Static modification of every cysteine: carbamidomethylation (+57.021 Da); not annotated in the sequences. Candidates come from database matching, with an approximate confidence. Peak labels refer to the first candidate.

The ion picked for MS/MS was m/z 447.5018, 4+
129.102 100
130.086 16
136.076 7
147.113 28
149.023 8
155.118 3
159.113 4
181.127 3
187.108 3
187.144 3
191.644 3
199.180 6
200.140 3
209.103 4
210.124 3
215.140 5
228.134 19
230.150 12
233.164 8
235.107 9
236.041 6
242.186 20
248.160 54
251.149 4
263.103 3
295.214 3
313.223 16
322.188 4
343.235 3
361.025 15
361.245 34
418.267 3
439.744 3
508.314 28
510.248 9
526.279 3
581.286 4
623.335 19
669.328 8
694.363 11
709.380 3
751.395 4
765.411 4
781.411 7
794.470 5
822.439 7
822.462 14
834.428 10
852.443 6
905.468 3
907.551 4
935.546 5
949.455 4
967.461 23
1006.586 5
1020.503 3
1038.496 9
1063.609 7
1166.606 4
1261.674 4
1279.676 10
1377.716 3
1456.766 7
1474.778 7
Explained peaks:
y1 +K	147.11
y2 +T	248.16
y3 +I	361.25
y3++	181.13
y4 +F	508.31
y5 +D	623.34
y7 +GT	781.41
y8 +A	852.44
y13	1377.72
y14 +P	1474.78
b2 +IK	242.19
b3 +A	313.22
b8	822.46
b9 +L	935.55
b10 +A	1006.59
b11 +G	1063.61
b13 +TD	1279.68
y1-H2O	129.10
y1-NH3	130.09
y2-H2O	230.15
y3-H2O	343.24
y8-H2O	834.43
y14-H2O	1456.77
b3-H2O	295.21
b13-H2O	1261.67
a8	794.47
a9	907.55
int IT-CO	187.14
int KA	200.14
int AH	209.10
int IT	215.14
int DF-CO	235.11
int HL	251.15
int DF	263.10
int AHL	322.19
int PGFAH	510.25
Best match: IKAPGFAHLAGTDFITK
Confidence in the match: 0.99
Not ruled out: nothing close
Theoretical neutral mass: 1785.9778 Da; Bonds covered: 12 of 16; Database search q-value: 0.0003; Protein match: Complex I-49kD (NEMVEDRAFT_v1g110807, A7SAD2); Organism: Nematostella vectensis; Neutral mass: 1785.978 Da

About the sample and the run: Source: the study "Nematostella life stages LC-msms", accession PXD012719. This sample is of Nematostella vectensis origin. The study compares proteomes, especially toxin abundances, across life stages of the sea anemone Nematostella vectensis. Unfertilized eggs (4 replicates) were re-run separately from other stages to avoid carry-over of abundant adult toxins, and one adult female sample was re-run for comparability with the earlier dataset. enzyme=trypsin. Acquisition was done on Q Exactive. These are deconvoluted peaks, so an ion of higher charge, the precursor included, can appear at its 1+ m/z.